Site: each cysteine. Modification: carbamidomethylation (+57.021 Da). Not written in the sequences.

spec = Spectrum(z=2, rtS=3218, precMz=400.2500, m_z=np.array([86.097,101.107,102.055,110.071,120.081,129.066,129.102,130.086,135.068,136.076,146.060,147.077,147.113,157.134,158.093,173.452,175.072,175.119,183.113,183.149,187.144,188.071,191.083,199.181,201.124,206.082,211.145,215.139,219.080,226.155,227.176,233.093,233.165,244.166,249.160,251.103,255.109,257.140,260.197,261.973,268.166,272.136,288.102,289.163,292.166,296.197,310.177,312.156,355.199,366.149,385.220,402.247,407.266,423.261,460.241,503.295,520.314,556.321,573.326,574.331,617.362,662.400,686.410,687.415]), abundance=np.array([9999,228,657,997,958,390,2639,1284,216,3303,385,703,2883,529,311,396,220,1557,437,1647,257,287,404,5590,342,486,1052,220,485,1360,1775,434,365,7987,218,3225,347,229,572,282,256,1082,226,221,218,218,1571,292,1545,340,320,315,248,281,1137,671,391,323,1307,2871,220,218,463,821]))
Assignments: 86.10 [immonium L/I], 101.11 [immonium K], 102.06 [immonium E], 129.10 [y1-18], 130.09 [y1-17], 147.11 [y1], 183.11 [IS-18 internal], 199.18 [a2], 201.12 [IS internal], 226.16 [y2-18], 227.18 [b2], 244.17 [y2], 355.20 [y3-18], 460.24 [y4], 573.33 [y5], 686.41 [y6]
Shortlist:
  ILISEPK (50%)
  IIISEPK (50%)
The I/L forms fit the peaks equally well.
Precursor neutral mass: 798.485 Da

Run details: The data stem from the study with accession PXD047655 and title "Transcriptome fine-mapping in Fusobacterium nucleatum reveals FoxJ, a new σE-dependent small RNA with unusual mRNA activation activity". The sample is from Fusobacterium nucleatum subsp. nucleatum ATCC 23726. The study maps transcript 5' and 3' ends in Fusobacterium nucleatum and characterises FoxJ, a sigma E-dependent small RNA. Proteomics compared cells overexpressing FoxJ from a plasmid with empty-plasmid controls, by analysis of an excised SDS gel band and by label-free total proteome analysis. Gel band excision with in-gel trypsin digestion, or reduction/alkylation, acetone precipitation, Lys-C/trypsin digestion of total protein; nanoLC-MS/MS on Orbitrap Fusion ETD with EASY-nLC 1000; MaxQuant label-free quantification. Conditions of this sample: strain: ATCC 23726; material: cells; genome: NZ_CP028109.1. The peptides come from proteins digested with trypsin. MS instrument: Orbitrap Fusion | fragmentation: HCD.